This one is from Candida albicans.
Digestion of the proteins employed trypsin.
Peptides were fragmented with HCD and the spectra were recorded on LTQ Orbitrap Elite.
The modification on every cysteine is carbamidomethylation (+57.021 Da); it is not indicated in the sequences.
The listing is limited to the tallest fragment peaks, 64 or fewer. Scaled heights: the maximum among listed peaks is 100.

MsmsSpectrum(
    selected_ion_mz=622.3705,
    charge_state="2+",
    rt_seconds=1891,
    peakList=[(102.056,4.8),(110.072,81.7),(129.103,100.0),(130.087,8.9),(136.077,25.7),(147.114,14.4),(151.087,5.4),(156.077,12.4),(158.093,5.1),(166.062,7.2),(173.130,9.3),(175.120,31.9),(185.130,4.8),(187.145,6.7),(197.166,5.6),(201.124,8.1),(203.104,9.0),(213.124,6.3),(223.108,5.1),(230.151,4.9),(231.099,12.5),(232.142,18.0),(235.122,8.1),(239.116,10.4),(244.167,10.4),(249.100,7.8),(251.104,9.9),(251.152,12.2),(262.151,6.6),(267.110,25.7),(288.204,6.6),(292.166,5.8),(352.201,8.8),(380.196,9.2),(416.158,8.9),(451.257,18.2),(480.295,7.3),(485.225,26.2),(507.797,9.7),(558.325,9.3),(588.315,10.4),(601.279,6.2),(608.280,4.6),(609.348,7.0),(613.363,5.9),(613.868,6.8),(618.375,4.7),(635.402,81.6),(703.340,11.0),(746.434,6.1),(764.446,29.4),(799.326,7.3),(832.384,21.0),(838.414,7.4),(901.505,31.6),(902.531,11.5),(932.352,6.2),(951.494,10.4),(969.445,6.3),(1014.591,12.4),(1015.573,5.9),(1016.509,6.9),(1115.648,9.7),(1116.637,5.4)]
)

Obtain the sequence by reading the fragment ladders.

Converting the precursor at m/z 622.3705 (2+) to neutral mass gives 1242.726 Da.

y ions: C-terminus first, starting mass water plus a proton (19.018):
y1 175.120: +156.102 = R
y2 288.204: +113.084 = L/I
y 635.402: +347.198 = residues not identified by this step
y 764.446: +129.044 = E
y 901.505: +137.059 = H
y 1014.591: +113.086 = L/I
y 1115.648: +101.057 = T
Last y ion to MH+: 128.09 = K

b-ion series, N-terminus onward, starting at 1.007 (a proton):
b2 230.151: +229.144 = a gap that could be K + T
b4 480.295: +250.144 = a gap that could be H + L/I

So far the sequence reads KTLHE<347.198>LR, with masses in place of the unread parts. Mass does not tell L from I, so L stands for either.

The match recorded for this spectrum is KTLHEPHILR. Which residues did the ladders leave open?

The gap of 347.198 is PHI, calculated 347.196.
Whole peptide: calculated 1242.720 Da, measured 1242.726.

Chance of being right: 0.99
Fragment matches:
102.056: imm E
110.072: imm H
158.093: y1-NH3+
175.120: y1+
213.124: b2-NH3+
230.151: b2+
235.122: int PH
239.116: int HE-CO
249.100: int HE-H2O
251.152: int LH
267.110: int HE
288.204: y2+
352.201: int TLH
380.196: int LHE
451.257: y7++
480.295: b4+
507.797: y8++
558.325: y9++
613.363: precursor-H2O++
613.868: precursor-H2O++ isotope
618.375: y5-NH3+
635.402: y5+
746.434: y6-H2O+
764.446: y6+
901.505: y7+
1014.591: y8+
1115.648: y9+